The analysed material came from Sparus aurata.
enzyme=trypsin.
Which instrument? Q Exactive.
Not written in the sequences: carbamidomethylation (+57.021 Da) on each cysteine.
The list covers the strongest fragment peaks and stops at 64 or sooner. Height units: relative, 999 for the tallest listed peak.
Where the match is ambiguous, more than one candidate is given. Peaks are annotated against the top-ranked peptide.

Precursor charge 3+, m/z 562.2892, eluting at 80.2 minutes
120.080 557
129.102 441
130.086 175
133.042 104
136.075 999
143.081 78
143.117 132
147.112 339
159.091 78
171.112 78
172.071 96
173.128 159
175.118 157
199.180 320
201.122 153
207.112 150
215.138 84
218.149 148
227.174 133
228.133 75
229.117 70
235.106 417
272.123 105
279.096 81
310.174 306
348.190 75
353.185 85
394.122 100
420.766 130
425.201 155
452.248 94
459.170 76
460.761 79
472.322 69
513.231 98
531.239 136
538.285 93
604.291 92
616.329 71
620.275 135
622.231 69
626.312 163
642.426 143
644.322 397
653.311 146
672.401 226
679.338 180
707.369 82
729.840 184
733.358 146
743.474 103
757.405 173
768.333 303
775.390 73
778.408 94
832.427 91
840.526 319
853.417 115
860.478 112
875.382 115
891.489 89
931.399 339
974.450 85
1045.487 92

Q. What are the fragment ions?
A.
120.080,immonium F
129.102,y1-H2O
130.086,y1-NH3
133.042,immonium C(cam)
136.075,immonium Y
147.112,y1
201.122,y2-NH3
207.112,a2
218.149,y2
235.106,b2
348.190,int(IAY)
452.248,y4
620.275,b5
733.358,b6
832.427,b7
853.417,y7
974.450,b8-H2O

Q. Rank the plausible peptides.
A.
* FSNRDIVCQIAYAK | confident, 99%
Another precursor seems to contribute: KEDGTLLYDDIDYK, charge 3, m/z 563.27; its peaks: y2 310.174, y3 425.201, b5 531.239, y4 538.285, b6 644.322, y5 653.311, b7 757.405, y6 768.333, y7 931.399